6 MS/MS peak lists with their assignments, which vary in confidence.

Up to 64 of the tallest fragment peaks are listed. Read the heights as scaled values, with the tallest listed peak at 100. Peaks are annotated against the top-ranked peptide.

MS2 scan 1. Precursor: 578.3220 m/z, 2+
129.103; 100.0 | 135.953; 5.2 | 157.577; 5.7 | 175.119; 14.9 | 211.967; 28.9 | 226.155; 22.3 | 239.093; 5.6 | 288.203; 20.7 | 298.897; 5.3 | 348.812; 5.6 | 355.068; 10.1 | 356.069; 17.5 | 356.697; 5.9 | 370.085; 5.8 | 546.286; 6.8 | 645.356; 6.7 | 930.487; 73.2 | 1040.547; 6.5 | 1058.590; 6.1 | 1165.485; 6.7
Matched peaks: [(175.119, "y1"), (288.203, "y2"), (546.286, "y4"), (645.356, "y5"), (930.487, "y8"), (1058.590, "y9"), (226.155, "b2")]
Proposed sequence: PKGEVVEELR
Conf.: very high, 99%
Calculated mass: 1154.6295 Da | Protein match: Phosphoglycerate kinase (pgk, P40924) | Location: 63-72 | Precursor neutral mass: 1154.629 Da

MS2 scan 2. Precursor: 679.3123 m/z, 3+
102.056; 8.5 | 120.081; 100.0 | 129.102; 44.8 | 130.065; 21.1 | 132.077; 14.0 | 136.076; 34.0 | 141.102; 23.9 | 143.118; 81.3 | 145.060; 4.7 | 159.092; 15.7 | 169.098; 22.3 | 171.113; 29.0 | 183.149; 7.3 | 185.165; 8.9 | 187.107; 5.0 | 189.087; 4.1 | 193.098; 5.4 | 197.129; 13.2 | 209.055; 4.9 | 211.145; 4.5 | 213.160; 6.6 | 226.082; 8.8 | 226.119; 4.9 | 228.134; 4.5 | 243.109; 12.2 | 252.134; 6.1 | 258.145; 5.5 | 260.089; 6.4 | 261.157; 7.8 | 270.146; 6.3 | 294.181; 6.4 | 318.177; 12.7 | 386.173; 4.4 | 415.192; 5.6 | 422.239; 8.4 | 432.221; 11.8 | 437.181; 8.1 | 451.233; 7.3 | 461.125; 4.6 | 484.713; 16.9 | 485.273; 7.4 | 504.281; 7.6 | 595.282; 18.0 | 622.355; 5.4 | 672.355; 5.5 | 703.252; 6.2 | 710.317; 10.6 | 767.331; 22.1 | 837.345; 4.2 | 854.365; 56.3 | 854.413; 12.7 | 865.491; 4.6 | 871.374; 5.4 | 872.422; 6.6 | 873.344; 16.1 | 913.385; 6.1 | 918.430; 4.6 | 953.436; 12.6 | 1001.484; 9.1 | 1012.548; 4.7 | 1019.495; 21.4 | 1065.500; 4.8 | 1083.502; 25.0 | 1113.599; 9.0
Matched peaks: [(261.157, "y2"), (318.177, "y3"), (432.221, "y4"), (595.282, "y5"), (710.317, "y6"), (767.331, "y7"), (854.365, "y8"), (953.436, "y9"), (171.113, "b2"), (504.281, "b5"), (1083.502, "b10"), (129.102, "y1-18"), (415.192, "y4-17"), (837.345, "y8-17"), (143.118, "a2"), (145.060, "int. SG"), (169.098, "int. VS-18"), (183.149, "int. PL-28"), (185.165, "int. LV-28"), (187.107, "int. VS"), (211.145, "int. PL"), (213.160, "int. LV"), (260.089, "int. SGD"), (461.125, "int. GYSE[+23.9581]"), (102.056, "immonium E"), (136.076, "immonium Y")]
Proposed sequence: GILGYSEEPLVSGDYNGNK with an aluminium ion in place of three protons (+23.958 Da) (unlocalised)
Conf.: high, 90%
Protein match: Glyceraldehyde-3-phosphate dehydrogenase 1 (gapA, P09124) | Location: 271-289 | Precursor neutral mass: 2034.915 Da

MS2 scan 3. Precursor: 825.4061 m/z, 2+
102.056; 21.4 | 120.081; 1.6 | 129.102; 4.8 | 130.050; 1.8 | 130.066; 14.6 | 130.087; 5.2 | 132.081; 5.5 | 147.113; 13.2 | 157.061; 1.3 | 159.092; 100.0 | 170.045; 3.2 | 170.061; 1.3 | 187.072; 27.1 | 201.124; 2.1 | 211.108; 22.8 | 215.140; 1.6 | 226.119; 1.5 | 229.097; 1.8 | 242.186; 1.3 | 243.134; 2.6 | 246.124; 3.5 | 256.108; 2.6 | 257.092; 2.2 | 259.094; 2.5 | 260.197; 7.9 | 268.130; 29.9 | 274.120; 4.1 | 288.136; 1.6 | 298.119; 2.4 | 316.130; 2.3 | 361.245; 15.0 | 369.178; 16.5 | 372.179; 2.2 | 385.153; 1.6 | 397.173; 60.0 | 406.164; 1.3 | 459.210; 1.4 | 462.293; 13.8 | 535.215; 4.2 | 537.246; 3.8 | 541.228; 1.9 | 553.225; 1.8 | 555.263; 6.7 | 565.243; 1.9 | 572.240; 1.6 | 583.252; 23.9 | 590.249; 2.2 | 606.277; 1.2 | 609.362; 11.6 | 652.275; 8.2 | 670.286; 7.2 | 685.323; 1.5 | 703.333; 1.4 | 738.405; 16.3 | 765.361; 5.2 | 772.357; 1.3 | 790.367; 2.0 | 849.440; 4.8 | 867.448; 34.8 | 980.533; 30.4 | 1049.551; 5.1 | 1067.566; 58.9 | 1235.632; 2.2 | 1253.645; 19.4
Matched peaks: [(147.113, "y1"), (260.197, "y2"), (361.245, "y3"), (462.293, "y4"), (609.362, "y5"), (738.405, "y6"), (867.448, "y7"), (980.533, "y8"), (1067.566, "y9"), (1253.645, "y10"), (211.108, "b2"), (268.130, "b3"), (397.173, "b4"), (583.252, "b5"), (670.286, "b6"), (129.102, "y1-18"), (130.087, "y1-17"), (242.186, "y2-18"), (849.440, "y7-18"), (1049.551, "y9-18"), (1235.632, "y10-18"), (565.243, "b5-18"), (652.275, "b6-18"), (765.361, "b7-18"), (369.178, "a4"), (187.072, "int. GE"), (201.124, "int. SL"), (215.140, "int. TL"), (243.134, "int. LE"), (246.124, "int. WS-28"), (256.108, "int. WS-18"), (259.094, "int. EE"), (274.120, "int. WS"), (288.136, "int. EW-28"), (298.119, "int. EW-18"), (316.130, "int. EW"), (372.179, "int. LEE"), (406.164, "int. EEF"), (459.210, "int. SLEE"), (102.056, "immonium E"), (120.081, "immonium F"), (159.092, "immonium W")]
Proposed sequence: LN[-17.0265]GEWSLEEFTTLK
Conf.: moderate, 75%
Precursor neutral mass: 1648.798 Da

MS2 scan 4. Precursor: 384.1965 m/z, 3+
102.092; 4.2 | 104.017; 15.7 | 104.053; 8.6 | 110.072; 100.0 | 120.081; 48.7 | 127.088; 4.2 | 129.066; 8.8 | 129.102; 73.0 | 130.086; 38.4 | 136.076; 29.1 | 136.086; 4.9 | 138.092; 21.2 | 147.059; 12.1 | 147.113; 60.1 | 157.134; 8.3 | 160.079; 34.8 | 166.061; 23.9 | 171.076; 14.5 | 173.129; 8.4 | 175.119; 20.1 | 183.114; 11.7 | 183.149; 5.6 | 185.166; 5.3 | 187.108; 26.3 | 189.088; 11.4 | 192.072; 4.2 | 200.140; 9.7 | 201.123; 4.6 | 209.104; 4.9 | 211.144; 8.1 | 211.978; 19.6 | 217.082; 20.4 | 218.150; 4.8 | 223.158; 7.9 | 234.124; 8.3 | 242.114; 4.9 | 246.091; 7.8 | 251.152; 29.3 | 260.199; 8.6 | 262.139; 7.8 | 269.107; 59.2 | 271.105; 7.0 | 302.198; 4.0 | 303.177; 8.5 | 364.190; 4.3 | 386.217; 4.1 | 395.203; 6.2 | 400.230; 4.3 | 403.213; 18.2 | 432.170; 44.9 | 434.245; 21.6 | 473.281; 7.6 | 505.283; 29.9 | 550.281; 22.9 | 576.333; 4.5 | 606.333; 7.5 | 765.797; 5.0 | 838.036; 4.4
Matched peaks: [(147.113, "y1"), (260.199, "y2"), (434.245, "y3"), (505.283, "y4"), (606.333, "y5"), (269.107, "b2"), (432.170, "b3"), (129.102, "y1-18"), (130.086, "y1-17"), (246.091, "int. AC[+71.0371]"), (104.053, "immonium M"), (110.072, "immonium H"), (136.076, "immonium Y")]
Proposed sequence: MHYITAC[+71.0371]LK
Conf.: high, 90%
Protein match: Uncharacterized protein YjcS (yjcS, O31641) | Location: 13-21 | Precursor neutral mass: 1149.568 Da

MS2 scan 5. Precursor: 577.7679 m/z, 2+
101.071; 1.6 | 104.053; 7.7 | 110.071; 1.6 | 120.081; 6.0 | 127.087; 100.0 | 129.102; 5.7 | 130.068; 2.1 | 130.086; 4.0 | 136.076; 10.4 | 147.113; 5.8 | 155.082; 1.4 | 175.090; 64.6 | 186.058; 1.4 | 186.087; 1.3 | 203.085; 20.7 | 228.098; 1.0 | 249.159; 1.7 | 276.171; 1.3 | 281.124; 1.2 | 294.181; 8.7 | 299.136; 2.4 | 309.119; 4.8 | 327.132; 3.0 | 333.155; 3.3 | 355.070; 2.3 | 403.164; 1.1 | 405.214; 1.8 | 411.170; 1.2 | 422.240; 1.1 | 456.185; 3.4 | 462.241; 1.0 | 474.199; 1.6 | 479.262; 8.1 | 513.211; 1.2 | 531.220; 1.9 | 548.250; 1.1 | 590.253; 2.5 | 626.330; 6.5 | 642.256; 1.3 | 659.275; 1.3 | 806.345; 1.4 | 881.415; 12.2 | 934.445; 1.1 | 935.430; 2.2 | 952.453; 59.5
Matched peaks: [(147.113, "y1"), (294.181, "y2"), (422.240, "y3"), (479.262, "y4"), (626.330, "y5"), (881.415, "y8"), (952.453, "y9"), (203.085, "b2"), (129.102, "y1-18"), (130.086, "y1-17"), (276.171, "y2-18"), (405.214, "y3-17"), (934.445, "y9-18"), (935.430, "y9-17"), (175.090, "a2"), (186.087, "int. GQ"), (327.132, "int. AN[-17.0265]GT"), (333.155, "int. FGQ"), (403.164, "int. N[-17.0265]GTF"), (101.071, "immonium Q"), (104.053, "immonium M"), (120.081, "immonium F")]
Proposed sequence: AMAN[-17.0265]GTFGQFK
Conf.: moderate, 70%
Precursor neutral mass: 1153.521 Da

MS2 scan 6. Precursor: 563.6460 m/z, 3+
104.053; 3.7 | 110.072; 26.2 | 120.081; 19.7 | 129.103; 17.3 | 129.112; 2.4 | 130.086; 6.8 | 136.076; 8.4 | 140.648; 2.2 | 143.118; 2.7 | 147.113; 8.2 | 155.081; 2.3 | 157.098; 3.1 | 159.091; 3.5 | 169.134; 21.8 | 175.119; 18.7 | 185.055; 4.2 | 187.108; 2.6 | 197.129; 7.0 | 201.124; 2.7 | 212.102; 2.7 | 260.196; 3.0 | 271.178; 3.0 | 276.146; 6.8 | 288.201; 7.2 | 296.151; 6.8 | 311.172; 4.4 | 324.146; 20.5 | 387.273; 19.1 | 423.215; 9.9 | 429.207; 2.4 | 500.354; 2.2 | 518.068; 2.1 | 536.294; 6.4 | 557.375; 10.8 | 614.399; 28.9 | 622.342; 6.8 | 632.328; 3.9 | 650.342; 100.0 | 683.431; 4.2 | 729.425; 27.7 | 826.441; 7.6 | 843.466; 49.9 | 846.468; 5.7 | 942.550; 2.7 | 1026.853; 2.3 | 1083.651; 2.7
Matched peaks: [(175.119, "y1"), (288.201, "y2"), (387.273, "y3"), (500.354, "y4"), (557.375, "y5"), (614.399, "y6"), (729.425, "y7"), (843.466, "y8"), (942.550, "y9"), (324.146, "b2"), (423.215, "b3"), (536.294, "b4"), (650.342, "b6"), (846.468, "b8"), (271.178, "y2-17"), (826.441, "y8-17"), (632.328, "b6-18"), (296.151, "a2"), (622.342, "a6"), (155.081, "int. GP"), (169.134, "int. PV-28"), (197.129, "int. PV"), (212.102, "int. GGP"), (311.172, "int. PVN"), (110.072, "immonium H"), (129.112, "immonium R"), (159.091, "immonium W")]
Proposed sequence: HWVIGGPVNN[+0.9840]GGIVLR
Conf.: very high, 99%
Calculated mass: 1687.9158 Da | Protein match: Gluconokinase (gntK, P12011) | Location: 289-304 | Precursor neutral mass: 1687.916 Da

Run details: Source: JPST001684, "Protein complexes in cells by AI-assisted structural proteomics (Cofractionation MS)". The sample material stems from Bacillus subtilis subsp. subtilis str. 168. Protease used: trypsin. Instrument = Q Exactive.